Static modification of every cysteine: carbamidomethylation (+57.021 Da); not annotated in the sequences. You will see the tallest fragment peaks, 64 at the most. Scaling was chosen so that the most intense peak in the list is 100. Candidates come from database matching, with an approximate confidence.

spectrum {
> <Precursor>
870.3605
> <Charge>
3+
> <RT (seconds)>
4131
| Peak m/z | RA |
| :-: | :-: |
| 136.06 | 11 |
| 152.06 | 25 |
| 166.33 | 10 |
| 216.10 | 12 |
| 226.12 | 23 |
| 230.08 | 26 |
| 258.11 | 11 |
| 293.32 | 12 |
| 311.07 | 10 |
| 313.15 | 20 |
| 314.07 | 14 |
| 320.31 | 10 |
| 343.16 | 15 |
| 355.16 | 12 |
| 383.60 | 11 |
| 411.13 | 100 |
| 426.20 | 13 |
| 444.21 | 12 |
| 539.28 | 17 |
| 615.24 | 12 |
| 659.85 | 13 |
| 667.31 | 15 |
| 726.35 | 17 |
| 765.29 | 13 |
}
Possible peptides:
* DNLTLWTADNAGEEGGEAPQEPQS(ph) 0.90
Chemical formula: C105H158N29O47P | Mass error: -0.2 ppm | Explained intensity: 73% | Bonds covered: 6 of 23 | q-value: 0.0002 | Source protein: 14-3-3 protein sigma (SFN, P31947) | Protein positions: 225-248 | Observed mass: 2608.060 Da | Residues whose order the peaks leave open: D1-N2, L5-A18, P19-E21, Q23-S24
Marked peaks:
mz,ion
314.07,y2
411.13,y3
765.29,y6
230.08,b2
343.16,b3
444.21,b4
216.10,y2-H3PO4
313.15,y3-H3PO4
667.31,y6-H3PO4
426.20,b4-H2O
539.28,b5-H2O
726.35,b6-NH3
226.12,internal PQ
258.11,internal QE
355.16,internal PQE

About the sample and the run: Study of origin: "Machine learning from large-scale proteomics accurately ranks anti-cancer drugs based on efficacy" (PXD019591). Sample species: Homo sapiens. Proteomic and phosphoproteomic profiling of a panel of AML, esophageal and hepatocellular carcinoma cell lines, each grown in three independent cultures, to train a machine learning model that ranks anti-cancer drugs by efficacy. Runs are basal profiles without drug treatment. Sample details: material: cancer cell line. Peptides were produced with trypsin as the protease. MS/MS acquired on Q Exactive Plus.